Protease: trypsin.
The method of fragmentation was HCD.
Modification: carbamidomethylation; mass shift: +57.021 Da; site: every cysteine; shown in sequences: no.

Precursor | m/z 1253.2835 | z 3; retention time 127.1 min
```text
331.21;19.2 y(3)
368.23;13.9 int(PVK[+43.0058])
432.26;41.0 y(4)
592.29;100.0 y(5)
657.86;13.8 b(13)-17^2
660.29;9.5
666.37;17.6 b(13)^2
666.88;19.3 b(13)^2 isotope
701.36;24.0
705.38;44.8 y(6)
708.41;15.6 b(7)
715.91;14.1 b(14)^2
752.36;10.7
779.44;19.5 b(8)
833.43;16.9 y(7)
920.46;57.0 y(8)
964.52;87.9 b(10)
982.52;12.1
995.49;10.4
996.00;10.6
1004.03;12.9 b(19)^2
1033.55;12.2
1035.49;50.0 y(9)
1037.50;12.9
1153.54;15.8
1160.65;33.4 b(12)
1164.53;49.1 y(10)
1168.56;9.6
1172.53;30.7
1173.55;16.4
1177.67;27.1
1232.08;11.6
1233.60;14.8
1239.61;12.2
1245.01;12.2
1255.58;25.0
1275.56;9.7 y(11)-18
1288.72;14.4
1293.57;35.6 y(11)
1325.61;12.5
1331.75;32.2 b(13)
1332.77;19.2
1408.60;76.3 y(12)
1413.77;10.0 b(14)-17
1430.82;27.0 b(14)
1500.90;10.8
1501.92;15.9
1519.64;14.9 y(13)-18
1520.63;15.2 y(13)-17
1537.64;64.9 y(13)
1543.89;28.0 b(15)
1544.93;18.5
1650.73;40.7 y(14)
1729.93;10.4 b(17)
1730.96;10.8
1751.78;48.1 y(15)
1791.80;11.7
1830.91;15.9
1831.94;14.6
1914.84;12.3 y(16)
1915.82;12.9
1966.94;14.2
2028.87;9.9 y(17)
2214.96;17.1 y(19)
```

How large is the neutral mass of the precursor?
Result 3756.829 Da; calc: (m/z − 1.00728) × 3.

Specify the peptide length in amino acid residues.
Peptide length = 34 residues.

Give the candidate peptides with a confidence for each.
#1 VLSGTIHAGQPVK[+43.0058]VLGENYTLEDEEDSQICTVGR - 0.99

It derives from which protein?
116 kDa U5 small nuclear ribonucleoprotein component (EFTUD2, Q15029), residues 496 to 529.